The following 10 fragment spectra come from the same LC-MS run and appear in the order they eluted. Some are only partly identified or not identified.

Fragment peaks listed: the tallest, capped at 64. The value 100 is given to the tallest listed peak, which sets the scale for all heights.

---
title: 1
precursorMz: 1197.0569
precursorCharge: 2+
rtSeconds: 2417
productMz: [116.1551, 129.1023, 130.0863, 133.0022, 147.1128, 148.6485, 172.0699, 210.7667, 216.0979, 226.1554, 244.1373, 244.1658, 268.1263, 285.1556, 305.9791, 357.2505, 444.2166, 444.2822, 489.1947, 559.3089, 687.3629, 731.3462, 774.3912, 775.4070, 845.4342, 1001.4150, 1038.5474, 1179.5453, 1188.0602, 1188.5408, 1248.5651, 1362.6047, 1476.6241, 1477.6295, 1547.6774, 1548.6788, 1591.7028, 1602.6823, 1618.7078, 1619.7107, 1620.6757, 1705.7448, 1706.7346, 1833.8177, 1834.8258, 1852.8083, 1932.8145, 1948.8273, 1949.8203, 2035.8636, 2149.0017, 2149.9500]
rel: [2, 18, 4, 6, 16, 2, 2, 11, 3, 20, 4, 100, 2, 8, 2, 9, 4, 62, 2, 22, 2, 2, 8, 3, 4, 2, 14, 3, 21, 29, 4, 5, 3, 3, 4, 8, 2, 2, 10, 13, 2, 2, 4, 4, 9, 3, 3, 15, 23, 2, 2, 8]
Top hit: NGLQEEEREYNNAASQN(deam)SLPK via the M+1 peak 0.90
Identified fragments: y1 +K (147.1128); y2 +P (244.1658); y3 +L (357.2505); y4 +S (444.2822); y5 +N(deam) (559.3089); y6 +Q (687.3629); y7 +S (774.3912); y8 +A (845.4342); b2 +NG (172.0699); b3 +L (285.1556); b10 (1248.5651); b11 +N (1362.6047); b12 +N (1476.6241); b13 +A (1547.6774); b14 +A (1618.7078); b15 +S (1705.7448); b16 +Q (1833.8177); b17 +N(deam) (1948.8273); b18 +S (2035.8636); y1-H2O (129.1023); y1-NH3 (130.0863); y2-H2O (226.1554); b3-NH3 (268.1263); int(SQ) (216.0979); b12 13C (1477.6295); b13 13C (1548.6788); b14 13C (1619.7107); b15 13C (1706.7346); b16 13C (1834.8258); b17 13C (1949.8203)

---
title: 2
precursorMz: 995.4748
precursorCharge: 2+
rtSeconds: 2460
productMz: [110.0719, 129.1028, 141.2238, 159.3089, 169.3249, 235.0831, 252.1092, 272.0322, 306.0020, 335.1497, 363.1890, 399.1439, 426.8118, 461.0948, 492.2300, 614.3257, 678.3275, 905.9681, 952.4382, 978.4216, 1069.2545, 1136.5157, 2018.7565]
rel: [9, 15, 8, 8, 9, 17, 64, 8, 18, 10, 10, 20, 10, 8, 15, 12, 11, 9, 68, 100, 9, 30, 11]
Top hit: NHM(ox)LVEIGNNATSVEESK via the M+2 peak 0.65; or NHM(ox)LVEIGNN(deam)ATSVEESK via the M+1 peak 0.10; or NHM(ox)LVEIGN(deam)NATSVEESK via the M+1 peak 0.10
Deamidation and a 13C precursor both add about 1 Da.
Identified fragments under the best match: y3 +ESK (363.1890); y4 +E (492.2300); y6 +SV (678.3275); b2 +NH (252.1092); b3 +M(ox) (399.1439); y1-H2O (129.1028); b2-NH3 (235.0831); imm H (110.0719)

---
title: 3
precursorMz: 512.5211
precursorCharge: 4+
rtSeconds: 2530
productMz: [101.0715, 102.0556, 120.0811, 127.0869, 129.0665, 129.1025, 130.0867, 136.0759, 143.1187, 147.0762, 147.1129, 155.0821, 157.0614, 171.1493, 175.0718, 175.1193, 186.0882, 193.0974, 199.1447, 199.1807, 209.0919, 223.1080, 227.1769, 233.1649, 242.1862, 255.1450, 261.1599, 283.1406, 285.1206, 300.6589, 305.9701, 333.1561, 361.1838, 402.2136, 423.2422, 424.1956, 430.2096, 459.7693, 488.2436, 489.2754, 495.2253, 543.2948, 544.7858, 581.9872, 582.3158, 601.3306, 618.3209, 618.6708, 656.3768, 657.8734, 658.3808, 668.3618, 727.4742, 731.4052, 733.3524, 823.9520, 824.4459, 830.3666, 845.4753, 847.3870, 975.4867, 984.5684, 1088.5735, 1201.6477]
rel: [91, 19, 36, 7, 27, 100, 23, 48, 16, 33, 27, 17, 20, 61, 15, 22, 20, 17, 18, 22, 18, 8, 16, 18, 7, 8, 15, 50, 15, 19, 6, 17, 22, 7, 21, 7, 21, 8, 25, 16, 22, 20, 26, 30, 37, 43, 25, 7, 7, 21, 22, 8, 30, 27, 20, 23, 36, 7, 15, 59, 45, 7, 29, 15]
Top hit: SSQPGQFIIIKNDEKGER via the M+1 peak 0.99
Identified fragments: y1 +R (175.1193); y3 +GE (361.1838); y4 +K (489.2754); y5 +E (618.3209); y6 +D (733.3524); y7 +N (847.3870); y7^2+ (424.1956); y7^3+ (283.1406); y8 +K (975.4867); y8^2+ (488.2436); y9 +I (1088.5735); y9^2+ (544.7858); y10 +I (1201.6477); y10^2+ (601.3306); y11^2+ +I (657.8734); y12^2+ +F (731.4052); y14^2+ +GQ (823.9520); y15^3+ +P (581.9872); b2 +SS (175.0718); y5-H2O^2+ (300.6589); y7-NH3 (830.3666); b2-H2O (157.0614); b3-H2O (285.1206); a2 (147.0762); int(PG-CO) (127.0869); int(PG) (155.0821); int(GQ) (186.0882); int(II-CO) (199.1807); int(II) (227.1769); int(FI-CO) (233.1649); int(IK) (242.1862); int(FI) (261.1599); int(GQF) (333.1561); int(PGQF) (430.2096); int(PGQFI) (543.2948); int(PGQFII) (656.3768); imm Q (101.0715); imm E (102.0556); imm F (120.0811); y11^2+ 13C (658.3808)

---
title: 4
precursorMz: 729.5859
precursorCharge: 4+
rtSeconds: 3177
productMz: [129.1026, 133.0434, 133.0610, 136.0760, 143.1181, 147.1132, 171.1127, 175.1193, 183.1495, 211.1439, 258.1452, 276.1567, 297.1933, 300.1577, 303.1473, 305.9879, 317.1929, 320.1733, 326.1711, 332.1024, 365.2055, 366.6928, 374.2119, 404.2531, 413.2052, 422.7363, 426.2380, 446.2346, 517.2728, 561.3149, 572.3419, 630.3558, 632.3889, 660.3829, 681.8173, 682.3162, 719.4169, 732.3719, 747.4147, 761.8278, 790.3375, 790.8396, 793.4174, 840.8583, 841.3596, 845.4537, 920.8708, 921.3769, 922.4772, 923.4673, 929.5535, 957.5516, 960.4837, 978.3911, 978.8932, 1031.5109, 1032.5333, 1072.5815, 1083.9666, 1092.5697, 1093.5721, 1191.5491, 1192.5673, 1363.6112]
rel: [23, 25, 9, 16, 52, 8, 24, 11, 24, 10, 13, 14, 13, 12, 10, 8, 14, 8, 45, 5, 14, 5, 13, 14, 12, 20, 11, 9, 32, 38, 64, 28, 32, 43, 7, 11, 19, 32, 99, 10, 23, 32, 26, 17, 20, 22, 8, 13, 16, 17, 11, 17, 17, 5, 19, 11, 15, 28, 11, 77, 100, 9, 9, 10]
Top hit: YRIQVSPLDC(cam)TGC(cam)GNC(cam)ADIC(cam)PAKEK via the M+3 peak 0.99
Identified fragments: y1 +K (147.1132); y2 +E (276.1567); y3 +K (404.2531); y5 +PA (572.3419); y6 +C(cam) (732.3719); y6^2+ (366.6928); y7 +I (845.4537); y8 +D (960.4837); y9 +A (1031.5109); y10 +C(cam) (1191.5491); y12^2+ +GN (681.8173); y13^2+ +C(cam) (761.8278); y14^2+ +G (790.3375); y15^2+ +T (840.8583); y16^2+ +C(cam) (920.8708); y17^2+ +D (978.3911); b2 +YR (320.1733); b4 +IQ (561.3149); b5 +V (660.3829); b6 +S (747.4147); b6^2+ (374.2119); b7^2+ +P (422.7363); b8 +L (957.5516); b9 +D (1072.5815); y1-H2O (129.1026); y2-H2O (258.1452); b2-NH3 (303.1473); b6-H2O^2+ (365.2055); a5 (632.3889); a6 (719.4169); a8 (929.5535); int(PL-CO) (183.1495); int(PL) (211.1439); int(PAK) (297.1933); int(ADI) (300.1577); int(PLD) (326.1711); int(C(cam)GN) (332.1024); int(SPLD) (413.2052); int(PAKE) (426.2380); imm C(cam) (133.0434); imm Y (136.0760); y12^2+ 13C (682.3162); y14^2+ 13C (790.8396); y15^2+ 13C (841.3596); y16^2+ 13C (921.3769); y17^2+ 13C (978.8932)

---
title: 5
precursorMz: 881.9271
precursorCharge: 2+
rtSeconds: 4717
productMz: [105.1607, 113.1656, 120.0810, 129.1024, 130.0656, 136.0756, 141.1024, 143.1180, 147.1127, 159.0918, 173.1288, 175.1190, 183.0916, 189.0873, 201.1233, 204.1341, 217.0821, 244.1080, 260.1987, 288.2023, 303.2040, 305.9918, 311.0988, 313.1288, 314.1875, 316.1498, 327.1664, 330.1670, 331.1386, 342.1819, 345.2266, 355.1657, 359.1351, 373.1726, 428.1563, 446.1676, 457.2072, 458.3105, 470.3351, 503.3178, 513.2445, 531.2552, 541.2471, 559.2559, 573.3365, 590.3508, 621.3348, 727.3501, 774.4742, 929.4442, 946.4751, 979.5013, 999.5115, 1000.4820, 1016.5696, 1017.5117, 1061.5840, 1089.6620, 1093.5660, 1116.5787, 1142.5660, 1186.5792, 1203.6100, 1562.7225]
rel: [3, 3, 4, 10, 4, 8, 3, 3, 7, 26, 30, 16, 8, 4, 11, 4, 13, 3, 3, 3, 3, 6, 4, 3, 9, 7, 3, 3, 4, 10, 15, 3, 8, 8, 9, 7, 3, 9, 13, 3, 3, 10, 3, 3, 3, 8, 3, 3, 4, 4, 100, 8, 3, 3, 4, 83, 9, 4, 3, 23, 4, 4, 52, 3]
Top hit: SIDGWSVAPNNFEGIR via the M+1 peak 0.90
Identified fragments: y1 +R (175.1190); y2 +I (288.2023); y3 +G (345.2266); y5 +FE (621.3348); y8 +PNN (946.4751); y9 +A (1017.5117); y10 +V (1116.5787); y11 +S (1203.6100); b2 +SI (201.1233); b3 +D (316.1498); b4 +G (373.1726); b5 +W (559.2559); y8-NH3 (929.4442); y9-NH3 (1000.4820); y11-NH3 (1186.5792); a2 (173.1288); a5 (531.2552); int(GW) (244.1080); int(GWS-H2O) (313.1288); int(GWS) (331.1386); int(DGW) (359.1351); int(DGWS) (446.1676); imm F (120.0810); imm W (159.0918)

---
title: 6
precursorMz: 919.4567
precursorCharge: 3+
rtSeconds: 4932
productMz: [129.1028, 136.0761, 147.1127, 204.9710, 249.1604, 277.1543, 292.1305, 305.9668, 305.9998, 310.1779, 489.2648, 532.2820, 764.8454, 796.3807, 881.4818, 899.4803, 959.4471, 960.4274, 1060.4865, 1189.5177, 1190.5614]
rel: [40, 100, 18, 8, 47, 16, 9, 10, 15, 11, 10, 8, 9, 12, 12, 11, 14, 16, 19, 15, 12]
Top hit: YIVDKGVEGLTVYQETYDEEIYK via the M+2 peak 0.85
Identified fragments: y1 +K (147.1127); y2 +Y (310.1779); y6 (796.3807); y7 +Y (959.4471); y8 +T (1060.4865); y9 +E (1189.5177); b2 +YI (277.1543); y1-H2O (129.1028); a2 (249.1604); int(YQ) (292.1305); imm Y (136.0761)

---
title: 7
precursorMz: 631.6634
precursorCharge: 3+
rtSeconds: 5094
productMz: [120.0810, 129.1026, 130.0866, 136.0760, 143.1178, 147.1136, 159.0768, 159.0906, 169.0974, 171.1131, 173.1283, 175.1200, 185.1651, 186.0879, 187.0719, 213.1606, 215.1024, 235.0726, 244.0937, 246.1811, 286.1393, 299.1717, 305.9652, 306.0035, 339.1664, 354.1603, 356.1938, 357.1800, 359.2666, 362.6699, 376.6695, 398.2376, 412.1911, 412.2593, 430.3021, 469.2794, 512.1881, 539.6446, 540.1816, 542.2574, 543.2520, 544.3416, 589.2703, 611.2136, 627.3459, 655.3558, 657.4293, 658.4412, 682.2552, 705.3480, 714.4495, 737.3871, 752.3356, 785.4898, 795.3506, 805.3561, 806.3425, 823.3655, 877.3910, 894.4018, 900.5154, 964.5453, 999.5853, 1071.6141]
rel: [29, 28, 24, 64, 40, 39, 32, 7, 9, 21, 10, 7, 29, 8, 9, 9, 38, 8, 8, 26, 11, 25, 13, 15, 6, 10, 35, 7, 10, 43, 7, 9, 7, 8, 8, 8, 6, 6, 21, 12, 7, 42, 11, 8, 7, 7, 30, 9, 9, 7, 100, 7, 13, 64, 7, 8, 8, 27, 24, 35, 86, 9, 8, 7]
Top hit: IVN(deam)M(ox)NYAAVDAGINALVK 0.50; or IVNM(ox)N(deam)YAAVDAGINALVK 0.45
The fragments leave the site open.
Identified fragments under the best match: y1 +K (147.1136); y2 +V (246.1811); y3 +L (359.2666); y4 +A (430.3021); y5 +N (544.3416); y6 +I (657.4293); y7 +G (714.4495); y8 +A (785.4898); y9 +D (900.5154); y10 +V (999.5853); b2 +IV (213.1606); b5 +N(deam)M(ox)N (589.2703); b6 +Y (752.3356); b7 +A (823.3655); b8 +A (894.4018); y1-H2O (129.1026); y1-NH3 (130.0866); b7-H2O (805.3561); b7-NH3 (806.3425); a2 (185.1651); int(AV-CO) (143.1178); int(DA-CO) (159.0768); int(AV) (171.1131); int(NA) (186.0879); int(DA) (187.0719); int(VN(deam)) (215.1024); int(DAG) (244.0937); int(AVD) (286.1393); int(INA) (299.1717); int(AGIN) (356.1938); int(AAVD) (357.1800); int(NALV) (398.2376); imm Y (136.0760)

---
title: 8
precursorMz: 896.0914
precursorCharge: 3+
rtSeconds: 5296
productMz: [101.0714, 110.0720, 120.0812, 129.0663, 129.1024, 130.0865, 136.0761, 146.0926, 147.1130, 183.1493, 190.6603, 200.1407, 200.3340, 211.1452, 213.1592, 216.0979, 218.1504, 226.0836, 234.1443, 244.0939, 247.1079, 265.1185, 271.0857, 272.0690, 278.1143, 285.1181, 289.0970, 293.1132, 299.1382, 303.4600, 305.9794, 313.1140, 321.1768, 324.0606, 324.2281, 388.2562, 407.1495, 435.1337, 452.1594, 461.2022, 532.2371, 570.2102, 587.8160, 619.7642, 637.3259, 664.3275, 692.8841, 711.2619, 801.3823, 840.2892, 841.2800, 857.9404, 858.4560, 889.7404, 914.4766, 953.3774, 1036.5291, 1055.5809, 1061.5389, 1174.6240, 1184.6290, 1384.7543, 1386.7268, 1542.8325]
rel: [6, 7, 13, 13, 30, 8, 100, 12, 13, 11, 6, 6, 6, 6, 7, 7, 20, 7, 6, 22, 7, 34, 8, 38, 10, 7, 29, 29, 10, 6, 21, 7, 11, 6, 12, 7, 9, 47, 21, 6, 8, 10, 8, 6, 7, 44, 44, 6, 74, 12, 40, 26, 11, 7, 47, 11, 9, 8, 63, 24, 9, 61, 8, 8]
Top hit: QC(cam)YYNEIGDGTPLLFLHGNTASSK via the M+1 peak 0.99
Identified fragments: y1 +K (147.1130); y2 +S (234.1443); y3 +S (321.1768); y7 (664.3275); y8 +H (801.3823); y9 +L (914.4766); y10 +F (1061.5389); y11 +L (1174.6240); y11^2+ (587.8160); y13 +PL (1384.7543); y13^2+ (692.8841); y15 +GT (1542.8325); y17^2+ +GD (857.9404); b2 +QC(cam) (289.0970); b3 +Y (452.1594); y1-H2O (129.1024); y1-NH3 (130.0865); b2-H2O (271.0857); b2-NH3 (272.0690); b3-NH3 (435.1337); b5-H2O (711.2619); b6-NH3 (841.2800); b7-H2O (953.3774); a1 (101.0714); int(PL-CO) (183.1493); int(PL) (211.1452); int(NT) (216.0979); int(NE-H2O) (226.0836); int(NE) (244.0939); int(YN) (278.1143); int(PLL) (324.2281); imm H (110.0720); imm F (120.0812); imm Y (136.0761)

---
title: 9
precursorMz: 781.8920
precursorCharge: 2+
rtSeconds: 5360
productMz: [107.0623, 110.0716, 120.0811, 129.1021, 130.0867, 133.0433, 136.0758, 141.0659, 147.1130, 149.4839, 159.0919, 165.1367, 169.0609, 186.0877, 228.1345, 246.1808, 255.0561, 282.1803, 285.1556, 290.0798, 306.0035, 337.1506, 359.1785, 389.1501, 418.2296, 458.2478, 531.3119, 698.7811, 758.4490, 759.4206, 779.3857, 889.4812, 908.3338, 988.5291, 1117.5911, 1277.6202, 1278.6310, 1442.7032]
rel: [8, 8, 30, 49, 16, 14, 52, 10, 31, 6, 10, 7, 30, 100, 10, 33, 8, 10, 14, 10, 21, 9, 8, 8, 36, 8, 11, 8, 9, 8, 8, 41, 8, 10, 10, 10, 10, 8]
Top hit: ANVC(cam)EVMNLIGDVK via the M+1 peak 0.99
Identified fragments: y1 +K (147.1130); y2 +V (246.1808); y4 +GD (418.2296); y5 +I (531.3119); y8 +MNL (889.4812); y10 +EV (1117.5911); y11 +C(cam) (1277.6202); b2 +AN (186.0877); b3 +V (285.1556); y1-H2O (129.1021); y1-NH3 (130.0867); b2-NH3 (169.0609); int(NL) (228.1345); int(C(cam)E) (290.0798); int(VC(cam)E) (389.1501); imm C(cam) (133.0433); y11 13C (1278.6310)

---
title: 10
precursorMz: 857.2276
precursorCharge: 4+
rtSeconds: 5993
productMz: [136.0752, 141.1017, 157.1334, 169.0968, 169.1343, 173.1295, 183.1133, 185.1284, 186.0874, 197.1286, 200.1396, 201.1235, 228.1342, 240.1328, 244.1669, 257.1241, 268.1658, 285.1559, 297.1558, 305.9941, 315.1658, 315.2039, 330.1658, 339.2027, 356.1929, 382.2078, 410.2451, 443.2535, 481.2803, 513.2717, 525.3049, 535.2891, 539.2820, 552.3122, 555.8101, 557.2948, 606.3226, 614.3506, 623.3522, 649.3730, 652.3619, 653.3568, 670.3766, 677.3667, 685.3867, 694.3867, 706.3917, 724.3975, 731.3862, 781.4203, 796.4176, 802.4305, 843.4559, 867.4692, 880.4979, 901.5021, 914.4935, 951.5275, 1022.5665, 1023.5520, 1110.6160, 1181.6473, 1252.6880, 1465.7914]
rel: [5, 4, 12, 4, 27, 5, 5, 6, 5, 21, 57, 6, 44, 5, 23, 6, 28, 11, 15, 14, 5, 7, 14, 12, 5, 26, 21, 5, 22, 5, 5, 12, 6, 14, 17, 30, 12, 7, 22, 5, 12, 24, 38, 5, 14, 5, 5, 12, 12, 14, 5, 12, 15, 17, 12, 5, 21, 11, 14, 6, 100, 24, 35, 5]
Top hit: NISLEIPLSVAGQAGVAAPVANVAAPVASAAAEVAPK via the M+2 peak 0.85; or NISLEIPLSVAGQAGVAAPVAN(deam)VAAPVASAAAEVAPK via the M+1 peak 0.05
Deamidation and a 13C precursor both add about 1 Da.
Identified fragments under the best match: y2 +PK (244.1669); y3 +A (315.2039); y6 +AEV (614.3506); y7 +A (685.3867); y9 +SA (843.4559); y10 +A (914.4935); y12 +PV (1110.6160); y12^2+ (555.8101); y13 +A (1181.6473); y14 +A (1252.6880); y16 +NV (1465.7914); b2 +NI (228.1342); b3 +S (315.1658); b5 +LE (557.2948); b6 +I (670.3766); y5-H2O (525.3049); y16-H2O^2+ (724.3975); b3-H2O (297.1558); b5-H2O (539.2820); b6-H2O (652.3619); a2 (200.1396); int(AP-CO) (141.1017); int(AP) (169.0968); int(PV-CO) (169.1343); int(IS-CO) (173.1295); int(IS-H2O) (183.1133); int(GQ) (186.0874); int(PV) (197.1286); int(IS) (201.1235); int(AAP) (240.1328); int(AGQ) (257.1241); int(APV) (268.1658); int(VAN) (285.1559); int(SLE) (330.1658); int(VAAP) (339.2027); int(VAGQ) (356.1929); int(PVAN) (382.2078); int(PVANV) (481.2803); int(PVANVA) (552.3122)

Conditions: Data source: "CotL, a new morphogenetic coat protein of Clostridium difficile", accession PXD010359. Sample origin: Clostridioides difficile 630. The study characterises CotL, a spore coat protein of Clostridioides difficile needed for assembly of the spore coat and exosporium. Shotgun proteomics of purified spores was used to identify spore proteins. Only one run, from strain 630 spores, is deposited here. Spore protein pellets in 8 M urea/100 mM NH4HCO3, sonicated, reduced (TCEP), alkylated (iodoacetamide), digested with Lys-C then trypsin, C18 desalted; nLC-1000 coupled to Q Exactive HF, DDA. Sample conditions: strain: 630; material: spores; extract: total spore proteins, urea 8 M. Protein digestion was performed with trypsin. These are HCD spectra acquired on Q Exactive HF.